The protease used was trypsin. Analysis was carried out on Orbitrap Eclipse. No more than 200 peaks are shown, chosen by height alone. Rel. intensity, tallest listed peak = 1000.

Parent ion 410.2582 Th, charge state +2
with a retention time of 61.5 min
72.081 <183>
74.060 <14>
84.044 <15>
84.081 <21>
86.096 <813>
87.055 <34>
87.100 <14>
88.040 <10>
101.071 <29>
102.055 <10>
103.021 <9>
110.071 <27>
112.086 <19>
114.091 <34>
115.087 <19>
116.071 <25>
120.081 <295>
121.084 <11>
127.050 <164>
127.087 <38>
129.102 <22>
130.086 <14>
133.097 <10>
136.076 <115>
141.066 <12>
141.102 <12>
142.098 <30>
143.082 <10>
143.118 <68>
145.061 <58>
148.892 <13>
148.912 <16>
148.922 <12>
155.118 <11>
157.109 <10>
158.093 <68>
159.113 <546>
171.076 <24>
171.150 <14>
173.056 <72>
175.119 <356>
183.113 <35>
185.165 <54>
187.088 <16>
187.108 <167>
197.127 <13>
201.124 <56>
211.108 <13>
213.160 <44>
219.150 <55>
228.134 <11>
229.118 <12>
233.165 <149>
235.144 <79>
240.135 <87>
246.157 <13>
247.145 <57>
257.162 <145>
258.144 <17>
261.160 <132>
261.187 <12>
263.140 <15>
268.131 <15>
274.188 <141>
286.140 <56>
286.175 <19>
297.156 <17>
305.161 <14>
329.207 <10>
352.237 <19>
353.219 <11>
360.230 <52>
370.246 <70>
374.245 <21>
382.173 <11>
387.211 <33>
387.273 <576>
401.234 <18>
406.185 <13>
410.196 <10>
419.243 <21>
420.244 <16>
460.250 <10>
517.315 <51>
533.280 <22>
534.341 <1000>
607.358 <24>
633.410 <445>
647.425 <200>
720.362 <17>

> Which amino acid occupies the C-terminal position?
It is arginine (R).

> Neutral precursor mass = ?
Evaluating 2 × (m/z − 1.00728) gives 818.502 Da.

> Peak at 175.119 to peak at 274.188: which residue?
The observed gap, 99.069, agrees with the residue mass of valine (V), 99.068.

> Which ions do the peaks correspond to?
- y(1), 175.119
- y(2), 274.188
- y(3), 387.273
- y(4), 534.341
- y(5), 633.410
- b(2), 187.108
- b(3), 286.175
- y(1)-H2O, 157.109
- y(1)-NH3, 158.093
- y(2)-NH3, 257.162
- y(3)-NH3, 370.246
- y(4)-NH3, 517.315
- a(2), 159.113
- int(LV-CO), 185.165
- int(LV), 213.160
- int(VF-CO), 219.150
- int(FL-CO), 233.165
- int(VF), 247.145
- int(FL), 261.160
- int(VFL), 360.230
- immonium V, 72.081
- immonium L/I, 86.096
- immonium R-NH3, 112.086
- immonium F, 120.081
- immonium L/I isotope, 87.100
- immonium F isotope, 121.084

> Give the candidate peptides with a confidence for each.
{"SVVFLVR": "99%"}

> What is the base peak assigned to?
m/z 534.341, ion y(4), the last 4 residues (FLVR), charge 1+.